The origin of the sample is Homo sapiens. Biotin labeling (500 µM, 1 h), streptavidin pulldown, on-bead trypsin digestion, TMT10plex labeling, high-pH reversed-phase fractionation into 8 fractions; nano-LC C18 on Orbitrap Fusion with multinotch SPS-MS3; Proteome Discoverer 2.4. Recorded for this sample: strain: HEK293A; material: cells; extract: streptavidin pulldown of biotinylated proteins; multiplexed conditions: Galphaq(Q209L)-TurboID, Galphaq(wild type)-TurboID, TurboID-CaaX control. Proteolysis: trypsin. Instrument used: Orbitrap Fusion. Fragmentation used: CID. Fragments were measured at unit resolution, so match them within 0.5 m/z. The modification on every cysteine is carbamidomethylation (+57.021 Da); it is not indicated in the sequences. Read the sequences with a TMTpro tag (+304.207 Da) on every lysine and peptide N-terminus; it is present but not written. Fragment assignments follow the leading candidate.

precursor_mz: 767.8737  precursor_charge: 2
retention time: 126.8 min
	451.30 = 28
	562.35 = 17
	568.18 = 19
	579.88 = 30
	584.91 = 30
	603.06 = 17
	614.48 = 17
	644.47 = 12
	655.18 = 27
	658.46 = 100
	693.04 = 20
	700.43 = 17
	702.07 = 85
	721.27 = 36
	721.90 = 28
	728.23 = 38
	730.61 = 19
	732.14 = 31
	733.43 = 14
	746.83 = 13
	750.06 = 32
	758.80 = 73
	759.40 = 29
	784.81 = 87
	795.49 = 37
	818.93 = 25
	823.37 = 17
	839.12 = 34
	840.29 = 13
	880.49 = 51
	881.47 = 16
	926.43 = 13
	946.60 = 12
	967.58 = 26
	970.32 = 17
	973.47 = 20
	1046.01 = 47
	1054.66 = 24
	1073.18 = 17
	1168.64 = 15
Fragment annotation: 562.35 b3 | 568.18 y7 | 655.18 y8 | 658.46 b5-H2O | 733.43 b6 | 758.80 p-H2O++ | 880.49 b7 | 881.47 b7 isotope | 967.58 b8 | 973.47 y12 | 1054.66 b9 | 1168.64 b11
What it could be:
- GSLGGGFSSGGFSGG, probable, 90%
Mods: only the fixed ones
Elemental formula: C60[13C]7H100N16[15N]2O23
Calculated mass: 1533.7384 Da
Matched intensity: 34%
Cleavages seen: 6 of 14
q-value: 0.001
From protein: Keratin, type I cytoskeletal 10 (KRT10, P13645)
Position in protein: 41-55
Specificity: one end was not made by the enzyme
Stretches of unproven order: G1-L3, F12-G15